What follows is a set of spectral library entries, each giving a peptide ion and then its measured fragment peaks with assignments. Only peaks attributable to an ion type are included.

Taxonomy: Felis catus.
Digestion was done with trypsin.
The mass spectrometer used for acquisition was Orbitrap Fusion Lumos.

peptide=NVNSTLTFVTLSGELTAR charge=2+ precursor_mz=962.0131
#1 120.0803, 0.25 (imm. F)
#2 175.1185, 0.24 (y1)
#3 186.1230, 0.50 (a2)
#4 202.0817, 0.11 (internal NS)
#5 214.1180, 0.42 (b2)
#6 215.1386, 0.09 (internal TL)
#7 249.1221, 0.09 (internal TF)
#8 328.1607, 0.18 (b3)
#9 460.2871, 0.17 (y4)
#10 646.3502, 0.24 (y6)
#11 733.3828, 0.44 (y7)
#12 846.4669, 0.27 (y8)
#13 947.5137, 0.72 (y9)
#14 1046.5814, 0.69 (y10)
#15 1193.6501, 0.79 (y11)
#16 1294.6964, 1.00 (y12)
#17 1407.7810, 0.36 (y13)
#18 1508.8273, 0.14 (y14)
#19 1595.8564, 0.15 (y15)
Estimated confidence: 99%

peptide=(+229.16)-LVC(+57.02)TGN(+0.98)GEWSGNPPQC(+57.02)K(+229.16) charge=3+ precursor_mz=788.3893
#1 159.0912, 0.27 (imm. W)
#2 226.1174, 0.05 (internal PQ)
#3 230.1695, 0.22 (cleaved tag)
#4 315.2588, 0.04 (a1)
#5 343.2528, 0.10 (b1)
#6 372.6985, 0.05 (y4-17^2+)
#7 376.2747, 0.19 (y1)
#8 381.2113, 0.33 (y4^2+)
#9 429.7374, 1.00 (y5^2+)
#10 442.3212, 0.13 (b2)
#11 536.3043, 0.26 (y2)
#12 602.3513, 0.13 (b3)
#13 647.3372, 0.12 (y3-17)
#14 664.3615, 0.16 (y3)
#15 703.3978, 0.12 (b4)
#16 760.4172, 0.15 (b5)
#17 761.4141, 0.54 (y4)
#18 858.4657, 0.55 (y5)
#19 875.4447, 0.23 (b6)
#20 904.4661, 0.03 (a7)
#21 932.4647, 0.10 (b7)
#22 1033.5106, 0.09 (a8)
#23 1043.4956, 0.04 (b8-18)
#24 1061.5057, 0.42 (b8)
#25 1219.5905, 0.04 (a9)
#26 1247.5826, 0.07 (b9)
#27 1391.6326, 0.06 (b11)
#28 1477.6813, 0.03 (a12)
#29 1505.6699, 0.12 (b12)
Estimated confidence: 99%

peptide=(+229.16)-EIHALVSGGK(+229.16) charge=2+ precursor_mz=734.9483
#1 110.0708, 0.07 (imm. H)
#2 209.1024, 0.13 (internal HA)
#3 230.1693, 0.62 (cleaved tag)
#4 251.1499, 0.05 (internal IH)
#5 322.1867, 0.11 (internal IHA)
#6 331.2166, 0.23 (a1)
#7 359.2117, 0.94 (b1)
#8 376.2746, 0.18 (y1)
#9 433.2960, 0.13 (y2)
#10 444.3008, 0.31 (a2)
#11 472.2955, 0.83 (b2)
#12 490.3172, 0.37 (y3)
#13 499.3018, 0.08 (y8^2+)
#14 577.3491, 1.00 (y4)
#15 581.3590, 0.23 (a3)
#16 609.3540, 0.87 (b3)
#17 652.3966, 0.08 (a4)
#18 676.4176, 0.68 (y5)
#19 680.3908, 0.88 (b4)
#20 725.9410, 0.16 (precursor-18^2+)
#21 765.4807, 0.08 (a5)
#22 789.5007, 0.78 (y6)
#23 793.4744, 0.77 (b5)
#24 860.5374, 0.83 (y7)
#25 864.5458, 0.06 (a6)
#26 892.5427, 0.48 (b6)
#27 961.5630, 0.09 (b7-18)
#28 979.5798, 0.11 (b7)
#29 997.5955, 0.74 (y8)
#30 1093.6193, 0.07 (b9)
#31 1110.6801, 0.26 (y9)
Estimated confidence: 99%